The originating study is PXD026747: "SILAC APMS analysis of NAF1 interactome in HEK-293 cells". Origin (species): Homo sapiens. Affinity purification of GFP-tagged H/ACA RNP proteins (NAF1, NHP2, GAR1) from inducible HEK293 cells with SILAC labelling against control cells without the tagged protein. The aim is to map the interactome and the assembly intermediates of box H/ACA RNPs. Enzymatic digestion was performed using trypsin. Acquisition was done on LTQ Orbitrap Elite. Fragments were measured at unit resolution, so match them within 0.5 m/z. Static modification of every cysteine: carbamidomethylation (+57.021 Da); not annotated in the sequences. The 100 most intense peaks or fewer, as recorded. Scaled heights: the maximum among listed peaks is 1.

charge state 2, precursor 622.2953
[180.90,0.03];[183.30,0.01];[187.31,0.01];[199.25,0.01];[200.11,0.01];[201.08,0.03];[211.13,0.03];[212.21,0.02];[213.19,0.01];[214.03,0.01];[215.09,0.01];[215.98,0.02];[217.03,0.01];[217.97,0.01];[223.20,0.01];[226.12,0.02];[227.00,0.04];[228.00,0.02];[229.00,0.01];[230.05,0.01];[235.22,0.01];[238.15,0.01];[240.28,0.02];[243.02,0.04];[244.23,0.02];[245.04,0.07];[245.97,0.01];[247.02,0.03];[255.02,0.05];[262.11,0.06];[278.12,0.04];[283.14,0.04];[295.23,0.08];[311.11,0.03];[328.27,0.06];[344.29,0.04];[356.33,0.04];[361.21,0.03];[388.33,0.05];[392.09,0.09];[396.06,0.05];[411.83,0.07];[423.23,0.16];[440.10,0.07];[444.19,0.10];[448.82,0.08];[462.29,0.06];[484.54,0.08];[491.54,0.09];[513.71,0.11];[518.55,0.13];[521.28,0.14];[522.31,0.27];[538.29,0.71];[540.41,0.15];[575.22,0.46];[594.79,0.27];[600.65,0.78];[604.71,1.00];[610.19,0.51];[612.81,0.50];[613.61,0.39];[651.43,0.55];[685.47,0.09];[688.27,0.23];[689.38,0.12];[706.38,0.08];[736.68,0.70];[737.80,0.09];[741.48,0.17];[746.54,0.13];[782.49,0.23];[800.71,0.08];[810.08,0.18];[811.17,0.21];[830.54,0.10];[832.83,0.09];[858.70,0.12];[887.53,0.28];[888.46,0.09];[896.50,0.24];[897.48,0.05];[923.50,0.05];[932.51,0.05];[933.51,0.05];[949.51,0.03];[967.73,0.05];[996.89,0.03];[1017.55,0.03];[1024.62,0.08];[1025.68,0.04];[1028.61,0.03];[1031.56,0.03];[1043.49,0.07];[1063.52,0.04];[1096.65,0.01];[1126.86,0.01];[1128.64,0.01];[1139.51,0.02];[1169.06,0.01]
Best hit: EAFNMIDQNR[Label:13C(6)] (0.99)
Modifications: a heavy SILAC label on R10; Elemental formula: C45[13C]6H80N16O18S; Calculated mass: 1242.5758 Da; Precursor mass error: +0.2 ppm; Explained intensity: 36%; Bond coverage: 8 of 9; Neutral mass: 1242.576 Da
Fragment assignments:
538.29,y4
651.43,y5
612.81,parent-H2O++
575.22,b5-H2O
522.31,y8++
896.50,y7
782.49,y6
688.27,b6-H2O
423.23,y3
521.28,y4-NH3
444.19,b4-H2O
392.09,y6++
448.82,y7++
706.38,b6
295.23,y2
1043.49,y8
462.29,b4
932.51,b8-NH3
897.48,y7 isotope
278.12,y2-NH3
1063.52,b9
949.51,b8
201.08,b2